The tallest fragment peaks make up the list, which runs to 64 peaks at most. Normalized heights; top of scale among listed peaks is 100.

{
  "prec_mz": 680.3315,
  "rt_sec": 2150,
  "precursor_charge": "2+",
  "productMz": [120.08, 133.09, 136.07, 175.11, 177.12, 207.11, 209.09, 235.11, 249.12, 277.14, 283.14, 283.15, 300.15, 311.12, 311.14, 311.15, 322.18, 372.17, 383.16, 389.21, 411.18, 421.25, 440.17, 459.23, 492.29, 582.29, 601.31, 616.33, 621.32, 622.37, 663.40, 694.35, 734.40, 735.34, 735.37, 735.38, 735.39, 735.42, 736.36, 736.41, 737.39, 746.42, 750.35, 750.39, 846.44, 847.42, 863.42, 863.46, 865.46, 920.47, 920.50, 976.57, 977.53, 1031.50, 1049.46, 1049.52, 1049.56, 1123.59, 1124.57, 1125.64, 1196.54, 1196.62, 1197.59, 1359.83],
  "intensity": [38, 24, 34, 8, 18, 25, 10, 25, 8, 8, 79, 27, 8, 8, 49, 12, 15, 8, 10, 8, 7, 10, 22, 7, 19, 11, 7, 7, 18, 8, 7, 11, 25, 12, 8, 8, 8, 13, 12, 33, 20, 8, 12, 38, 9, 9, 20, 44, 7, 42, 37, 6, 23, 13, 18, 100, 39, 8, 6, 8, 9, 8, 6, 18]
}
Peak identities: 322.18 is y2; 421.25 is y3; 492.29 is y4; 621.32 is y5; 750.39 is y6; 863.46 is y7; 920.47 is y8; 1049.52 is y9; 311.14 is b2; 440.17 is b3; 846.44 is y7-NH3; 1031.50 is y9-H2O; 283.14 is a2; 300.15 is internal-EGL; 372.17 is internal-LEE; 120.08 is imm. F; 136.07 is imm. Y
Possible identities: {"YFEGLEEAVFR": "99%"}
PTMs: none
Chemical formula: C64H90N14O19
Monoisotopic mass: 1358.6507 Da
Bond coverage: 8 of 10
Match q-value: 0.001
From protein: Uncharacterized protein (X801_02158, A0A1S8X5H4)
Taxon: Opisthorchis viverrini
Stretches of unproven order: Y1-F2, F10-R11

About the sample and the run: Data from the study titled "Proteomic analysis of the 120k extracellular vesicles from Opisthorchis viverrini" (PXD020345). Sampled organism(s): Opisthorchis viverrini. enzyme=trypsin. Tandem mass spectra were obtained on TripleTOF 6600.